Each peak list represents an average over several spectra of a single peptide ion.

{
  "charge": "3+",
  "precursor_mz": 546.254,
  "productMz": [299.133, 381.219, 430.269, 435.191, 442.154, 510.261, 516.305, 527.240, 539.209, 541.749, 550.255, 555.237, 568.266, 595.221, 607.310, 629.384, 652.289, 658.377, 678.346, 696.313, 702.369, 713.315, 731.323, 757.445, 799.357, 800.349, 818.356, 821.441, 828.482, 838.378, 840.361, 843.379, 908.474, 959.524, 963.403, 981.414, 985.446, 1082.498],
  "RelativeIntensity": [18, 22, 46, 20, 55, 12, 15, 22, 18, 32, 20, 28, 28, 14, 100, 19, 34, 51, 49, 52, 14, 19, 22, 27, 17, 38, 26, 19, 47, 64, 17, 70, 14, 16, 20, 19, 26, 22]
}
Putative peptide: YYDLPFC[+57.0215]APEHPK
Probability: 99%
Formula: C77H105N17O21S
Theoretical neutral mass: 1635.7392 Da
Share of listed intensity explained: 45%
Peak identities:
  299.133 a2
  381.219 y3
  435.191 int APEH
  442.154 b3
  510.261 y4
  527.240 a4
  541.749 y9++
  555.237 b4
  607.310 y5
  652.289 b5
  678.346 y6
  799.357 b6
  838.378 y7
  985.446 y8
  1082.498 y9

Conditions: Species of origin: Zea mays. Fragmentation: CID.